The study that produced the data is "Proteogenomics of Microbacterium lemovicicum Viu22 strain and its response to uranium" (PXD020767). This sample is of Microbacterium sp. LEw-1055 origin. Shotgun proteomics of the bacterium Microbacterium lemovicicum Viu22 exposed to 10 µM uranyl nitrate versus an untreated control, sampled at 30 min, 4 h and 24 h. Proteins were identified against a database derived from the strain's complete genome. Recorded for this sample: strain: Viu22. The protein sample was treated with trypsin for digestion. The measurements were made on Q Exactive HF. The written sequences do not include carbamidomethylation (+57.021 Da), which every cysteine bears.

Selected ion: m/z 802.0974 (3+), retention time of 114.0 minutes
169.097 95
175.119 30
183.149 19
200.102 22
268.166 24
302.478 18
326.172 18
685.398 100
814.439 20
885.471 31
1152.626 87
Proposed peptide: AQTDPIDVDALLPAVAEPVSQVR
Probability: 90%
PTMs: none
Calculated monoisotopic mass: 2403.2646 Da
Error: +2.4 ppm
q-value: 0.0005
Order not fixed by the main ion series: A1-Q2, T3-L12, P13-V15, P18-V22
Interpreted peaks: 169.097 = int PA; 175.119 = y1; 200.102 = b2; 268.166 = int PAV; 326.172 = int DPI; 685.398 = y6; 814.439 = y7; 885.471 = y8; 1152.626 = y11